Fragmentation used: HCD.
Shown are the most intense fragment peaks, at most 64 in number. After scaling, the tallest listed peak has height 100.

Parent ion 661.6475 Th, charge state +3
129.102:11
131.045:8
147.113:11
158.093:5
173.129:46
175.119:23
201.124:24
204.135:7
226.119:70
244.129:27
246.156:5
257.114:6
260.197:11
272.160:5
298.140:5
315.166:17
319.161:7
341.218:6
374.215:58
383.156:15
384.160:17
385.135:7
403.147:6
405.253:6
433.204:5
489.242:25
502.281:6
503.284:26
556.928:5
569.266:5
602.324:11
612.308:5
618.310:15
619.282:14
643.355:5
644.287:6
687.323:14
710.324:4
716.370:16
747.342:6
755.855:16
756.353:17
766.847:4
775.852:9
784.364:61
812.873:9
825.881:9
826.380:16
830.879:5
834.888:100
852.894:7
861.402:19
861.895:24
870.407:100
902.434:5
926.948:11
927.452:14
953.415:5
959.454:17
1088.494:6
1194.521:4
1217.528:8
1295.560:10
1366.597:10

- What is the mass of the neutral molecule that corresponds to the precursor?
  From (m/z − 1.00728) × 3 we get 1981.921 Da.

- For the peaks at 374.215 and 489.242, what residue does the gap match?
  Spacing 115.027 -> aspartate (D), residue mass 115.027.

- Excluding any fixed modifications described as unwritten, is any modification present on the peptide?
  Yes, this peptide carries carbamylation on the N-terminus.

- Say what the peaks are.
  175.119 = y1 +R, 246.156 = y2 +A, 374.215 = y3 +Q, 489.242 = y4 +D, 602.324 = y5 +L, 716.370 = y6 +N, 902.434 = y8 +GE, 959.454 = y9 +G, 1088.494 = y10 +E, 687.323 = y12(2+) +RE, 755.855 = y13(2+) +H, 784.364 = y14(2+) +G, 834.888 = y15(2+) +T, 556.928 = y15(3+), 870.407 = y16(2+) +A, 926.948 = y17(2+) +L, 131.045 = b1 +[Carbamyl]-S, 244.129 = b2 +L, 315.166 = b3 +A, 158.093 = y1-17, 747.342 = y13-17(2+), 775.852 = y14-17(2+), 825.881 = y15-18(2+), 826.380 = y15-17(2+), 861.402 = y16-18(2+), 861.895 = y16-17(2+), 226.119 = b2-18, 756.353 = y13(2+)+i, 927.452 = y17(2+)+i

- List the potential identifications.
  [Carbamyl]-SLATGHREEGGENLDQAR [99%]